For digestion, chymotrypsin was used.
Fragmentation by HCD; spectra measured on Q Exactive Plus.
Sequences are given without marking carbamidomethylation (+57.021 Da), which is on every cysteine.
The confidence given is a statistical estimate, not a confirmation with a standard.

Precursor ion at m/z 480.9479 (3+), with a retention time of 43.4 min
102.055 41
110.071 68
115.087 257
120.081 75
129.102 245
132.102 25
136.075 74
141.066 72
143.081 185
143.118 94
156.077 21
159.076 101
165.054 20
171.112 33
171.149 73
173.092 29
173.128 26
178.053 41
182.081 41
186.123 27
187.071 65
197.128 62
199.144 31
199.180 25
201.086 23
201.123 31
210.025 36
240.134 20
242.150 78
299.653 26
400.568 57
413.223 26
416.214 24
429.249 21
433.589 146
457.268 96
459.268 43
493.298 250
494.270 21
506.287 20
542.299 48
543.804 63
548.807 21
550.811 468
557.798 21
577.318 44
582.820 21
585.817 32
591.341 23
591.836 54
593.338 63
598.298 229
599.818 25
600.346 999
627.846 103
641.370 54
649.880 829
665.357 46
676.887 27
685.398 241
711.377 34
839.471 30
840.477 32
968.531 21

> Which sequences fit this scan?
AAVVDKIRENRGL
Posterior probability: 99%
Next best: none close

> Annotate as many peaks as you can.
102.055 = imm E, 115.087 = a2, 132.102 = y1, 143.081 = b2, 171.112 = y2-H2O, 171.149 = internal VV-CO, 199.144 = internal VV, 242.150 = b3, 400.568 = y10+++, 429.249 = y7++, 433.589 = y11+++, 457.268 = y12+++, 459.268 = y4, 493.298 = y8++, 542.299 = y9-NH3++, 548.807 = b10++, 550.811 = y9++, 591.341 = y10-H2O++, 591.836 = y10-NH3++, 600.346 = y10++, 641.370 = y11-NH3++, 649.880 = y11++, 676.887 = y12-NH3++, 685.398 = y12++